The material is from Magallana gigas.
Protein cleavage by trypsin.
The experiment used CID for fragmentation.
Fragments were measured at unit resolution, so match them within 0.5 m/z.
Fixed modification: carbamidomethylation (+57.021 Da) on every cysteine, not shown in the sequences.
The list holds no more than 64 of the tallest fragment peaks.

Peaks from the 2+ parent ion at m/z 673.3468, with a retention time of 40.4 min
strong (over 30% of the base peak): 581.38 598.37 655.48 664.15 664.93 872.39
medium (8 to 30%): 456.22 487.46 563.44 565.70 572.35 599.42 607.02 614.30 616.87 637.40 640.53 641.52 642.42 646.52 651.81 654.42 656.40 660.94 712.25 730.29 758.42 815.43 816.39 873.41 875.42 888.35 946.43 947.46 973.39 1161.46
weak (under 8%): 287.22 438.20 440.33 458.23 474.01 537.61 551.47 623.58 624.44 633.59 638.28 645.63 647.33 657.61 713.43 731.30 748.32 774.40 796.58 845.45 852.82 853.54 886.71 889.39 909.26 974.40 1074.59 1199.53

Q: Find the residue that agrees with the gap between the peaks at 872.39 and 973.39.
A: Peak-to-peak difference 101.00; matches threonine (T), residue mass 101.05.

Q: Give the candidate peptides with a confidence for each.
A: IASTTGGCPNLVR
Estimated confidence: 99%

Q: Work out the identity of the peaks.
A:
parent-H2O++: 664.15
y8: 872.39
y5: 598.37
y11++: 581.38
y7: 815.43
y9: 973.39
b8-H2O: 730.29
y8 isotope: 873.41
y12++: 616.87
y6: 758.42
y11: 1161.46
y5 isotope: 599.42
y7 isotope: 816.39
y9++: 487.46
b5-H2O: 456.22
y9 isotope: 974.40
b8: 748.32
y10: 1074.59
b9: 845.45

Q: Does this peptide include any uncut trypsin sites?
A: None were missed.

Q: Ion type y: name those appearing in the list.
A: y5, y6, y7, y8, y9, y10, y11 and y12.